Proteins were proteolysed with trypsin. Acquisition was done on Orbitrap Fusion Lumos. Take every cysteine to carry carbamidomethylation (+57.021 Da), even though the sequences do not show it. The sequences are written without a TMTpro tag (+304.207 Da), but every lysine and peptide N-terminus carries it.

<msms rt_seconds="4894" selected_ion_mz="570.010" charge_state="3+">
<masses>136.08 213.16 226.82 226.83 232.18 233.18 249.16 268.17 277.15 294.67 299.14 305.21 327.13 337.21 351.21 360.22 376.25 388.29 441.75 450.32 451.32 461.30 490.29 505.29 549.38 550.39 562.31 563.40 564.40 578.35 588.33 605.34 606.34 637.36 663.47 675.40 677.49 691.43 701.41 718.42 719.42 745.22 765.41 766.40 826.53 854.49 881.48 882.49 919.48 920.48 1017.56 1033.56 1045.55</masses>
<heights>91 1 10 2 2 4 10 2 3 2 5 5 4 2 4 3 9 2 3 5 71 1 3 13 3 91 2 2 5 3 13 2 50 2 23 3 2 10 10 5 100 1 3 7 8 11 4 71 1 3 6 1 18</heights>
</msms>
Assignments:
- 136.08: imm Y
- 213.16: int. IV
- 249.16: int. LY-CO
- 277.15: int. LY
- 299.14: int. YY-CO
- 305.21: cleaved tag
- 327.13: int. YY
- 376.25: b1
- 451.32: y1
- 505.29: b2
- 550.39: y2
- 578.35: a3
- 588.33: b3-H2O
- 606.34: b3
- 663.47: y3
- 691.43: a4
- 701.41: b4-H2O
- 719.42: b4
- 826.53: y4
- 854.49: a5
- 882.49: b5
- 1017.56: a6
- 1045.55: b6
Top candidate: AETLYYIVK (0.99)
Elemental formula: C69[13C]14H132N12[15N]4O21
Monoisotopic mass: 1707.0104 Da
Bonds covered: 8 of 8
Neutral mass: 1707.008 Da
Likely also present: ANFEPGLILK [z=3] - b2 490.29, y2 564.40, b3 637.36, y3 677.49, b4 766.40, b6 920.48, b7 1033.56